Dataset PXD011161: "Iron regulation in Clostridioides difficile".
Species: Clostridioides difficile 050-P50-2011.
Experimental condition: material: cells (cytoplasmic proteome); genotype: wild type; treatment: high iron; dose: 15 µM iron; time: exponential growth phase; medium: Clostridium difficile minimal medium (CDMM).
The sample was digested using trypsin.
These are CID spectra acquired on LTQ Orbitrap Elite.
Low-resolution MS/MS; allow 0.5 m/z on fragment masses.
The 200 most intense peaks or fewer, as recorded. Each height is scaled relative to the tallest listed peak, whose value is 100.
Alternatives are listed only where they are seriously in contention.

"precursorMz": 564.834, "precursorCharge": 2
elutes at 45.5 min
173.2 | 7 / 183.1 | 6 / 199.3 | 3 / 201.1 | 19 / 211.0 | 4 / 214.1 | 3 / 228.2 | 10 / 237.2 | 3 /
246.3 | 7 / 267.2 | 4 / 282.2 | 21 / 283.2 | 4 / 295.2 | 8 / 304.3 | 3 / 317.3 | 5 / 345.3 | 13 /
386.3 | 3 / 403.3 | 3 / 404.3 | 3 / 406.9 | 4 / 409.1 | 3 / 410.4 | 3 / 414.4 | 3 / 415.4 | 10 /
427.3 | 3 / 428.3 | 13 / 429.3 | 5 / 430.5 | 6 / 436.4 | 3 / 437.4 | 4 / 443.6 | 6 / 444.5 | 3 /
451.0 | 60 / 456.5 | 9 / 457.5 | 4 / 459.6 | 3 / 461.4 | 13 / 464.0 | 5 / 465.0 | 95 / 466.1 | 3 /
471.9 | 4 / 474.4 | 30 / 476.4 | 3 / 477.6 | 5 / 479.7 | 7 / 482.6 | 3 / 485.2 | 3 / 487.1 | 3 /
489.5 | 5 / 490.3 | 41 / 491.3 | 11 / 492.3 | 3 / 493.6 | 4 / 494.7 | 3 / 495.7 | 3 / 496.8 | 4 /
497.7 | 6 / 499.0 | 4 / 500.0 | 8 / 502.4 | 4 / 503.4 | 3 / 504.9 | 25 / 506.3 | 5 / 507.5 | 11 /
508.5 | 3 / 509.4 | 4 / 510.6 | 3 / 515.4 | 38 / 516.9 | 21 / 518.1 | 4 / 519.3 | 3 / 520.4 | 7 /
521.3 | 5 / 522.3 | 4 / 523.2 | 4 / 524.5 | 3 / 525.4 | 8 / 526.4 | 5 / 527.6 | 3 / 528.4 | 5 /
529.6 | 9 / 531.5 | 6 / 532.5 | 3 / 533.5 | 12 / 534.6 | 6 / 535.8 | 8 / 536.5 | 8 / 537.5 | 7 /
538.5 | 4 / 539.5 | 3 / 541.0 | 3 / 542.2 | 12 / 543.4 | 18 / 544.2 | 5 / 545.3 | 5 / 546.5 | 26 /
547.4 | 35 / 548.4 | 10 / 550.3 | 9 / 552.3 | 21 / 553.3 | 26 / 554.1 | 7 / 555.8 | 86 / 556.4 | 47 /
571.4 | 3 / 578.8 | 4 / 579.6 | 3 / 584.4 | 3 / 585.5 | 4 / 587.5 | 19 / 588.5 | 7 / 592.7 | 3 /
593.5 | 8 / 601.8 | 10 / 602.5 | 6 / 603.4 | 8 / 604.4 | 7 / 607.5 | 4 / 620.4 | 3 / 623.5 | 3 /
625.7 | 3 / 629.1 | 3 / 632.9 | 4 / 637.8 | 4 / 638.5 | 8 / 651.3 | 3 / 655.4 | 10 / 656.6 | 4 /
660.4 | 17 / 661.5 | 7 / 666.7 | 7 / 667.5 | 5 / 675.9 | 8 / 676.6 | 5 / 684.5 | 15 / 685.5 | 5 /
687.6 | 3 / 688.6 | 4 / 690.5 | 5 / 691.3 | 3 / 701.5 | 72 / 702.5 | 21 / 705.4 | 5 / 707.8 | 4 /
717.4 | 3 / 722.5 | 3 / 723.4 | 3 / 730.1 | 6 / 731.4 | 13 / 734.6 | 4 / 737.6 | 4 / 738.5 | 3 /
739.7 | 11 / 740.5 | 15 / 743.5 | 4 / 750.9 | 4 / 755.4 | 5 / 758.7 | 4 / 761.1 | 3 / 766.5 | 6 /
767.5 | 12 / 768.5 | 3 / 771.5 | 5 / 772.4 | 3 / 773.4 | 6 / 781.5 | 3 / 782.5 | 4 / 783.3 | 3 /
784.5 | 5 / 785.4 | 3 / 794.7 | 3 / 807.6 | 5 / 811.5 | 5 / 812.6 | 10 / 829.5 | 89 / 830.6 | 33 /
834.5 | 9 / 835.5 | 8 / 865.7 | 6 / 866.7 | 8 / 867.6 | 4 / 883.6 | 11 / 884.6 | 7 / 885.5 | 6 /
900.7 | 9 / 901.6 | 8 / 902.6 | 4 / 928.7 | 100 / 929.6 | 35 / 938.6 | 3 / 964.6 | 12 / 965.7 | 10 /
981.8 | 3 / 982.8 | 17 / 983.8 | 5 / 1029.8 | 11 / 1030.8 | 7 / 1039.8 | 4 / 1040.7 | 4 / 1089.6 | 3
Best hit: VTVQNLEVVK, probability 99%
Chemical formula: C50H89N13O16
Calculated mass: 1127.6550 Da
Intensity explained: 44%
Cleavages seen: 9 of 9
Protein match: Large ribosomal subunit protein uL3 (rplC, Q18CG0)
Protein positions: 168-177
Taxon: Clostridioides difficile
Residues the ladder does not order: none
Ions assigned: y2 246.3, y3 345.3, y4 474.4, y5 587.5, y6 701.5, y7 829.5, y7++ 415.4, y8 928.7, y8++ 465.0, y9 1029.8, y9++ 515.4, b2 201.1, b4 428.3, b5 542.2, b6 655.4, b7 784.5, b8 883.6, b9 982.8, y2-H2O 228.2, y6-NH3 684.5, y7-NH3 812.6, b2-H2O 183.1, b3-H2O 282.2, b7-NH3 767.5, b9-H2O 964.6, prec-H2O++ 555.8, b4 iso1 429.3, y5 iso1 588.5, b6 iso1 656.6, y6-NH3 iso1 685.5, y6 iso1 702.5, b7-NH3 iso1 768.5, b7 iso1 785.4, y7 iso1 830.6, b8 iso1 884.6, y8 iso1 929.6, b9 iso1 983.8, y9 iso1 1030.8